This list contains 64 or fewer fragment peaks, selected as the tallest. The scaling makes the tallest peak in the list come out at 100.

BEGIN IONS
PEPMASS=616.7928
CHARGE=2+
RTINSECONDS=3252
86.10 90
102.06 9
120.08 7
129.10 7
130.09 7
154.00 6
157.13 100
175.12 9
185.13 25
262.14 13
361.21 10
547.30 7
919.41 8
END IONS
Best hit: ALEGDAEWVDK
Estimated probability: 99%
Next best: none found
Molecular formula: C54H81N13O20 | Calculated monoisotopic mass: 1231.5721 Da | Precursor mass error: -0.8 ppm | Matched intensity: 93% | Cleavages seen: 5 of 10 | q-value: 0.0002 | Precursor neutral mass: 1231.571 Da
Peak identities: y2 = 262.14, y3 = 361.21, y4 = 547.30, y8 = 919.41, b2 = 185.13, y1-18 = 129.10, y1-17 = 130.09, a2 = 157.13, Imm-L/I = 86.10, Imm-E = 102.06

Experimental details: The analysed material came from Microbacterium sp. LEw-1055. Recorded for this sample: strain: Viu22. Proteins were subjected to digestion with trypsin. Instrument | Q Exactive HF.